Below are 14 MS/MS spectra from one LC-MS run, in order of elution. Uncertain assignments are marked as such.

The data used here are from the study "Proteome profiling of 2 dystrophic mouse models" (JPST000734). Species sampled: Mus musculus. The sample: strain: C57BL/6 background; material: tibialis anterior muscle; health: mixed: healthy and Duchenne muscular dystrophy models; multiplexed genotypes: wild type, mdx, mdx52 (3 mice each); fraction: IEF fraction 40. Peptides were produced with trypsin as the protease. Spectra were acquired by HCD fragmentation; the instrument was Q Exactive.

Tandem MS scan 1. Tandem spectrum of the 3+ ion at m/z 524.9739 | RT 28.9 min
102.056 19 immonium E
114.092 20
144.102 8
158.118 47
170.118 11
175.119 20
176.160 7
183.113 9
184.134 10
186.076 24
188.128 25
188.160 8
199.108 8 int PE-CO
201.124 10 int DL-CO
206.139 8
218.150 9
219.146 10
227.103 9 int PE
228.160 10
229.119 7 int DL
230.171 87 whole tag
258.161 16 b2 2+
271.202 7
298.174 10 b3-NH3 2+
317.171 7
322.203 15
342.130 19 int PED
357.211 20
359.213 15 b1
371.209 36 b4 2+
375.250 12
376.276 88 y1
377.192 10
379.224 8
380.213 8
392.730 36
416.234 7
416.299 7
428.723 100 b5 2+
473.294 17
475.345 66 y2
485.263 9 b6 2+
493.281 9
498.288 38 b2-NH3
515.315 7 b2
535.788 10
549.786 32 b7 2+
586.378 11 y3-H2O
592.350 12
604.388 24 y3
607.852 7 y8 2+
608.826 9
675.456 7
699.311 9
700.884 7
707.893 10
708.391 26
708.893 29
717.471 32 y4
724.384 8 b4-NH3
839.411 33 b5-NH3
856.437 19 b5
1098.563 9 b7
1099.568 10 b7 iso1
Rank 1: [+229.1629]-ERPEDLEVK[+229.1629]
Confidence: 99%
Calculated monoisotopic mass: 1571.8925 Da | Observed mass: 1571.900 Da | Cleavage: one end was not made by the enzyme

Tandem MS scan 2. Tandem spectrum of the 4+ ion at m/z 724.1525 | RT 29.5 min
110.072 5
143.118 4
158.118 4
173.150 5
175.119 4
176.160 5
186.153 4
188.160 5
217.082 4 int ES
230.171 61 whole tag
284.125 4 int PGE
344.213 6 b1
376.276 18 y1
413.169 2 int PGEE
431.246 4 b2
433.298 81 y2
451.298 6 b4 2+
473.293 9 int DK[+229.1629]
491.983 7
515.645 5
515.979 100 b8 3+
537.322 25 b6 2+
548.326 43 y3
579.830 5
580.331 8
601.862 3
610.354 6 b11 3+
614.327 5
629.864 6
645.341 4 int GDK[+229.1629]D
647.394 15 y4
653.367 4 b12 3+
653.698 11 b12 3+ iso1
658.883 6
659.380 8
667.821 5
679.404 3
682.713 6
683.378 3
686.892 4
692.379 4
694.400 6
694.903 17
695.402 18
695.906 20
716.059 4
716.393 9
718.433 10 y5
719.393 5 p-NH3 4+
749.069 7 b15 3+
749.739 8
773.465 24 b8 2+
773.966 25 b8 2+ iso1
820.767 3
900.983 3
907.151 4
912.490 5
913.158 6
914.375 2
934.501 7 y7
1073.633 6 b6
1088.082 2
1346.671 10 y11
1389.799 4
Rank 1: [+229.1629]-NSLK[+229.1629]GDK[+229.1629]DPGEESEAVDGK[+229.1629] with an M+2 precursor
Confidence: 99%
Calculated monoisotopic mass: 2890.5695 Da | Observed mass: 2892.581 Da (M+2 peak)

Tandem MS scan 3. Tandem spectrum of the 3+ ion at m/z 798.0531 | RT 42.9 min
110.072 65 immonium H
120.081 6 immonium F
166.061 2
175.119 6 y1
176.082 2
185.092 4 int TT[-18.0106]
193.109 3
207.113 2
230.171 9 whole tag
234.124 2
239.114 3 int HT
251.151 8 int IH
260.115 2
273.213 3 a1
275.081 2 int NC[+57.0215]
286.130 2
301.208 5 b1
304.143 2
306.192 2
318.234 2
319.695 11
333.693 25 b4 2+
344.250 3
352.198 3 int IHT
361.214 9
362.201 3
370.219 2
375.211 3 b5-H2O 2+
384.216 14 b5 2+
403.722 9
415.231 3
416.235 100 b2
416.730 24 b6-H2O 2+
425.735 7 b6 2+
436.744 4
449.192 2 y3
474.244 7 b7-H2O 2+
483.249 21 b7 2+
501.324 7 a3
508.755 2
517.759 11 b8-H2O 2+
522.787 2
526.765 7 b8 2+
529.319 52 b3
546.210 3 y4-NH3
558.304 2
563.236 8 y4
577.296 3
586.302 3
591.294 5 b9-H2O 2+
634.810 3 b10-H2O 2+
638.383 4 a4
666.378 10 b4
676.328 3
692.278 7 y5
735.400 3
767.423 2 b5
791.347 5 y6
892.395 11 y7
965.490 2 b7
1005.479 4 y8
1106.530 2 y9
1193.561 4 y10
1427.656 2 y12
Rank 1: [+229.1629]-ADIHTT[-18.0106]DSFSTLTVENC[+57.0215]NR
Confidence: 60%
Lower-ranked matches: [+229.1629]-ADIHTTD[-18.0106]SFSTLTVENC[+57.0215]NR (prob. 25%)
These differ only in where the modification sits.
Observed mass: 2391.137 Da

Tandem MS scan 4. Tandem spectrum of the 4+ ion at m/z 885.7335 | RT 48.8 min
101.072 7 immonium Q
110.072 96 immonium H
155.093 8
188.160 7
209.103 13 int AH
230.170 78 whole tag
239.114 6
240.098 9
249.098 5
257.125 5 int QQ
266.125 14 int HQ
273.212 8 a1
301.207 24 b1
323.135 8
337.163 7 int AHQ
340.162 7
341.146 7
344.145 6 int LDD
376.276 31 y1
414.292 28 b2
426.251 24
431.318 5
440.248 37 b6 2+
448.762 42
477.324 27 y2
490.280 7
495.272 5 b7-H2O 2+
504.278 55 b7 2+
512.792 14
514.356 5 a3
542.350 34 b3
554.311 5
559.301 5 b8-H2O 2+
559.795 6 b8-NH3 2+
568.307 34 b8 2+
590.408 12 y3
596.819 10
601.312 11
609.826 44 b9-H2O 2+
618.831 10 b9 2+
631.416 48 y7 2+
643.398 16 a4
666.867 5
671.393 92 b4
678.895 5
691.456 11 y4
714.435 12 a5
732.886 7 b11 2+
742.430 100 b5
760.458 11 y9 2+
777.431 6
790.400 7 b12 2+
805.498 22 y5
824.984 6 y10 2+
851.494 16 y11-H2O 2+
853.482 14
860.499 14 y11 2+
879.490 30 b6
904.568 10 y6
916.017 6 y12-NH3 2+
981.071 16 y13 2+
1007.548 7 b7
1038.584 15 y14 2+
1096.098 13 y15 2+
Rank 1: [+229.1629]-ALQEAHQQTLDDLQAEE[+14.0157]DK[+229.1629]VNTLTK[+229.1629]
Confidence: 60%
Lower-ranked matches: [+229.1629]-ALQEAHQQTLDDLQAEED[+14.0157]K[+229.1629]VNTLTK[+229.1629] (prob. 15%); [+229.1629]-ALQEAHQQTLDDLQAE[+14.0157]EDK[+229.1629]VNTLTK[+229.1629] (prob. 10%)
These differ only in where the modification sits.
Observed mass: 3538.905 Da

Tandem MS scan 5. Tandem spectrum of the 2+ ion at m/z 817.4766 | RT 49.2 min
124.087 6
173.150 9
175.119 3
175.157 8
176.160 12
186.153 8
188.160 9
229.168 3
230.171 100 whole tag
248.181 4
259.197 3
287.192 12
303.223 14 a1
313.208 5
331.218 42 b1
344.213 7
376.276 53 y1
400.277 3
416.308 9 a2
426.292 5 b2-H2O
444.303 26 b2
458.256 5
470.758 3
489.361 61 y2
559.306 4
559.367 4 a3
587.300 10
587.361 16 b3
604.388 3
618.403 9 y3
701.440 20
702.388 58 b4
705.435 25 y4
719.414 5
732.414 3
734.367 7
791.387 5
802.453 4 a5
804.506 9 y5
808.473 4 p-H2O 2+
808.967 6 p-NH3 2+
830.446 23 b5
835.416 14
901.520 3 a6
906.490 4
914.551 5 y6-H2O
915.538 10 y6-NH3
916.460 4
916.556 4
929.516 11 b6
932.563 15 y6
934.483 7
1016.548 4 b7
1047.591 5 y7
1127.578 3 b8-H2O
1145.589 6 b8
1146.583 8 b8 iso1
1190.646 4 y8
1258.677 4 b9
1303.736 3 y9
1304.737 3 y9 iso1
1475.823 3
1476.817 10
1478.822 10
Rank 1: [+229.1629]-TLE[+14.0157]DQVSELK[+229.1629]
Confidence: 90%
Calculated monoisotopic mass: 1632.9340 Da | Observed mass: 1632.939 Da

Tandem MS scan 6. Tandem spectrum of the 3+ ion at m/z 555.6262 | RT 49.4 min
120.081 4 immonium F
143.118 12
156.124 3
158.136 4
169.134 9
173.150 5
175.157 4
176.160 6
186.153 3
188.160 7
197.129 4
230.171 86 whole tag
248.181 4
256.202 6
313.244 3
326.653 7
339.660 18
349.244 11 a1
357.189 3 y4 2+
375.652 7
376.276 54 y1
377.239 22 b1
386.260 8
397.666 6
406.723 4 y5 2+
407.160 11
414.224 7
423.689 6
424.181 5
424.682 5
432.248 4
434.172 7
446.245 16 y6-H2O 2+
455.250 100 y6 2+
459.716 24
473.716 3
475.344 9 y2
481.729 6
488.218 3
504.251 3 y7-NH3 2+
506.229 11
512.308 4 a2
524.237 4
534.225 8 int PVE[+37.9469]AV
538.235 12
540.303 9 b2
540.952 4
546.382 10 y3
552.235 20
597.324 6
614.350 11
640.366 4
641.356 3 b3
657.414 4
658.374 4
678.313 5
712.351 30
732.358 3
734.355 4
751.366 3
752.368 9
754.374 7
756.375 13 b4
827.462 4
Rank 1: [+229.1629]-FYTDPVEAVK[+229.1629] with a calcium ion in place of two protons (+37.947 Da) (unlocalised)
Confidence: 90%
Observed mass: 1663.857 Da

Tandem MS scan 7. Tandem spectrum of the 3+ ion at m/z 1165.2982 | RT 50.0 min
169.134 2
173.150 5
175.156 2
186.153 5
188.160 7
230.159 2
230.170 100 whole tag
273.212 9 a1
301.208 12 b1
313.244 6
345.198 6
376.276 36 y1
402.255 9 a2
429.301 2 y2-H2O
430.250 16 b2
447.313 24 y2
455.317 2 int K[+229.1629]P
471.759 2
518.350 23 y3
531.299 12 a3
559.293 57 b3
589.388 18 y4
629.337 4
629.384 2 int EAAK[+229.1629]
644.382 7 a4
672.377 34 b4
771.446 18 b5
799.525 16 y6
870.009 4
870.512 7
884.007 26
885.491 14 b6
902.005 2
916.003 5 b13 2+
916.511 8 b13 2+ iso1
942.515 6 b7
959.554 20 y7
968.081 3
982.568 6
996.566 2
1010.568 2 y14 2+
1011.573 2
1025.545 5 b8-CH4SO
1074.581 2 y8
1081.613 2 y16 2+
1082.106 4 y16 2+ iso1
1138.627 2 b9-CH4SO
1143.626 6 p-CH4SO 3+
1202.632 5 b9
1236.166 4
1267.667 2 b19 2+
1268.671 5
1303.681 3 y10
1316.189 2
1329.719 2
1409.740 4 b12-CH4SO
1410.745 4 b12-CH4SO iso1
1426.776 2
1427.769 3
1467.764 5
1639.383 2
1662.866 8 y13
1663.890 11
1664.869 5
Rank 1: [+229.1629]-AEEIVNGM[+15.9949]IEAAK[+229.1629]PVYTQDC[+57.0215]PLAAAK[+229.1629] with an M+1 precursor
Confidence: 99%
Calculated monoisotopic mass: 3491.8613 Da | Observed mass: 3492.873 Da (M+1 peak)

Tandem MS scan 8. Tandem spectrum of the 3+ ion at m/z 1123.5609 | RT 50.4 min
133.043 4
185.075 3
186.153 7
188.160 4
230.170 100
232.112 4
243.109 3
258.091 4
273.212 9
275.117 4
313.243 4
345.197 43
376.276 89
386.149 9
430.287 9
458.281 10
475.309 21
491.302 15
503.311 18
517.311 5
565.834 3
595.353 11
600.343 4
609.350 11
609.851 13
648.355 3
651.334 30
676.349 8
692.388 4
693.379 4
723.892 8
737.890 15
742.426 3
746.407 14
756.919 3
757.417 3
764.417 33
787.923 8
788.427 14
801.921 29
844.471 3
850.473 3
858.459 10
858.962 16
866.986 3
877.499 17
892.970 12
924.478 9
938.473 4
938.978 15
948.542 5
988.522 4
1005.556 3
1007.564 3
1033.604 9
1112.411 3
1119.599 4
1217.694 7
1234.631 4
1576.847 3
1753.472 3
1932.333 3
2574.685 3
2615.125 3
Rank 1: no peptide assigned
Observed mass: 3367.661 Da

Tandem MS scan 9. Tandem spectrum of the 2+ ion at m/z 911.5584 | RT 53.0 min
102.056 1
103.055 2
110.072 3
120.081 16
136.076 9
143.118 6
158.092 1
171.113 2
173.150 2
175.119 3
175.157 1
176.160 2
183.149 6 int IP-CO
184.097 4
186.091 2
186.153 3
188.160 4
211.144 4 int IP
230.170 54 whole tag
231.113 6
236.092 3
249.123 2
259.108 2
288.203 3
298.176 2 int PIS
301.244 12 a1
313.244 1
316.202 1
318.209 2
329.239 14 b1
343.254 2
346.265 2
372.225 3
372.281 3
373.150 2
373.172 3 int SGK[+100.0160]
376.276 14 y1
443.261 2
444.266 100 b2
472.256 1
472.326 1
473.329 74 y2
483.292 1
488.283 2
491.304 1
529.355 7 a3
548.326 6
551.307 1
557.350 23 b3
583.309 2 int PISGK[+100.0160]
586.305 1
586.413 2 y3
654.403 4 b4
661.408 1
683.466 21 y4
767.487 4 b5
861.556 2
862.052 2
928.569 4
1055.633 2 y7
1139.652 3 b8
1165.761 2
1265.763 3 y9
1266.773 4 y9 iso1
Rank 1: [+229.1629]-VDIPISGK[+100.0160]PLPK[+229.1629]
Confidence: 90%
Calculated monoisotopic mass: 1821.1017 Da | Observed mass: 1821.102 Da

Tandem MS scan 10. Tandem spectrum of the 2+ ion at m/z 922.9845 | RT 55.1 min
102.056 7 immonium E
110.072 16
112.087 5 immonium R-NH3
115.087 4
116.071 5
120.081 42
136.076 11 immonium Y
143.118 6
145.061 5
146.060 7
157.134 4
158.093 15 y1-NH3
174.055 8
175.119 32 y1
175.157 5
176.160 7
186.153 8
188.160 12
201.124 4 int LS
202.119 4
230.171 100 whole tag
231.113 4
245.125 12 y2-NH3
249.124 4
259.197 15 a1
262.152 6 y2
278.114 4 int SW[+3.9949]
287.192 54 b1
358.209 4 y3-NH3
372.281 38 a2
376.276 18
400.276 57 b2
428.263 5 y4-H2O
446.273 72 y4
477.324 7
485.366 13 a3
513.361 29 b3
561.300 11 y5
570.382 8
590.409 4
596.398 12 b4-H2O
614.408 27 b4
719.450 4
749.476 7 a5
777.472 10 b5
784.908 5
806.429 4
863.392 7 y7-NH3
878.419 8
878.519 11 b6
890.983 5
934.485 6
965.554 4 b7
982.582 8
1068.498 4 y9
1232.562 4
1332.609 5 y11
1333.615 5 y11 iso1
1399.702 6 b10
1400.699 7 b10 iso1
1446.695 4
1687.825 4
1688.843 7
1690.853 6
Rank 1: [+229.1629]-GLLTYTSW[+3.9949]EDALSR
Confidence: 90%
Calculated monoisotopic mass: 1843.9519 Da | Observed mass: 1843.954 Da

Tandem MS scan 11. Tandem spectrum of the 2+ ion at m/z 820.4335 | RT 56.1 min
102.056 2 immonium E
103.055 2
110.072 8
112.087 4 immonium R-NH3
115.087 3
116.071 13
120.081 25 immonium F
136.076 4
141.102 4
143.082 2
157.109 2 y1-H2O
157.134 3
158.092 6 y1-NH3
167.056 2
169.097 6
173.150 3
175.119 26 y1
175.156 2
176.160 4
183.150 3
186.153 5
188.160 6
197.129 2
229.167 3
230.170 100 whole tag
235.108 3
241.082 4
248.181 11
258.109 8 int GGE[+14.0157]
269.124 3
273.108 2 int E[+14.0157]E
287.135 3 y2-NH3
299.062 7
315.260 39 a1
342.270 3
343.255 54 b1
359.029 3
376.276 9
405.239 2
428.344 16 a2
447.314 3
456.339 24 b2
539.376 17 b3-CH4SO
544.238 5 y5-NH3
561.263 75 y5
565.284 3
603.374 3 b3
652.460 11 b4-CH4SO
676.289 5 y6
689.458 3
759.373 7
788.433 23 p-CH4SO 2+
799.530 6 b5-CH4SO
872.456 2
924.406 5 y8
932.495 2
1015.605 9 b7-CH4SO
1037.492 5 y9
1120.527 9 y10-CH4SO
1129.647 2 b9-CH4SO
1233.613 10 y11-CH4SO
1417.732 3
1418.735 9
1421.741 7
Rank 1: [+229.1629]-IIM[+15.9949]LFTDGGE[+14.0157]ER
Confidence: 80%
Lower-ranked matches: [+229.1629]-IIM[+15.9949]LFTDGGEE[+14.0157]R (prob. 5%)
These differ only in where the modification sits.
Observed mass: 1638.852 Da

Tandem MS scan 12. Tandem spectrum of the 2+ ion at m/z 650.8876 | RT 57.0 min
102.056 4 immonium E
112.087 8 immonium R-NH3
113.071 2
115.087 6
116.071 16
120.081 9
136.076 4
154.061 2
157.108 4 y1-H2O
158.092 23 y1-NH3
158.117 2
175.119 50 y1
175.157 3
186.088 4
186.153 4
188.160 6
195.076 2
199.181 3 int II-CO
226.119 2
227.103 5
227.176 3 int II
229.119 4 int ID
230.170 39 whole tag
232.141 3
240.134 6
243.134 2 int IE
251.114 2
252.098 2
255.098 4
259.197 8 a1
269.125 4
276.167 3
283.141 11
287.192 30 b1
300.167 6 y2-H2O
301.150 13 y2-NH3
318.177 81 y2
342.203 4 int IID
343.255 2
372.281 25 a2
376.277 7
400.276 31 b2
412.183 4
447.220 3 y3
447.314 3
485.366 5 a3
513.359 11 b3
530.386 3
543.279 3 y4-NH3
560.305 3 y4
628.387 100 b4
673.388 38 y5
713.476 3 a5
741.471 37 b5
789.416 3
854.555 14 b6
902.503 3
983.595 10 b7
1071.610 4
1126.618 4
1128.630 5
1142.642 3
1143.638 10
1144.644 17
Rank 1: [+229.1629]-GIIDLIEE[+14.0157]R
Confidence: 90%
Calculated monoisotopic mass: 1299.7601 Da | Observed mass: 1299.761 Da

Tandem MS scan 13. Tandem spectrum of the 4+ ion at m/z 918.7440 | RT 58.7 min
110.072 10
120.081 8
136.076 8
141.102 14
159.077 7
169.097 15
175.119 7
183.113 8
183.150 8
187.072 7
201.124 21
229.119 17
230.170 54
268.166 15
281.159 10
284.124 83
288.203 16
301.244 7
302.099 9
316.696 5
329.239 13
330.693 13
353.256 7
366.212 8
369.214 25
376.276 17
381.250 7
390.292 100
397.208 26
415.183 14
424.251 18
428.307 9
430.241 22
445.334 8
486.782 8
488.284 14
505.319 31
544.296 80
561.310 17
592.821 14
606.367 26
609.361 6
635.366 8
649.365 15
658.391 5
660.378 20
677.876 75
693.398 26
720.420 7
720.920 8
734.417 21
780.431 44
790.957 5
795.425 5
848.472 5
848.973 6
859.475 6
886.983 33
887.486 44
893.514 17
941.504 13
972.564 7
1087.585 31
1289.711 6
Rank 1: unidentified
Observed mass: 3670.947 Da

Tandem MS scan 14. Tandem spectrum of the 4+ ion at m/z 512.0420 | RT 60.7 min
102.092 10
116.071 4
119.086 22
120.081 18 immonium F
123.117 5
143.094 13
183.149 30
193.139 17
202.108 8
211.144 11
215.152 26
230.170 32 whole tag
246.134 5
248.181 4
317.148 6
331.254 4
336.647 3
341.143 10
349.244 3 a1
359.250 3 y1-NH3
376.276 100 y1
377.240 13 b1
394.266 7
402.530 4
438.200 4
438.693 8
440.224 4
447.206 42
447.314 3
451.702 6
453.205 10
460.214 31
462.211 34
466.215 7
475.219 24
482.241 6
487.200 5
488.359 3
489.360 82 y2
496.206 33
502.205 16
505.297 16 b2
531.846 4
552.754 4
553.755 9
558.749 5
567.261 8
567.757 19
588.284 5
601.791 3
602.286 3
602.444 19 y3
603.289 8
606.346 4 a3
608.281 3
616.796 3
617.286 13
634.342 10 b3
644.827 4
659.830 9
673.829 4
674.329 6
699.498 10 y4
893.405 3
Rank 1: [+229.1629]-FQEFSDIVIPLIK[+229.1629], carrying a calcium ion in place of two protons (+37.947 Da) at an undetermined site
Confidence: 90%
Observed mass: 2044.139 Da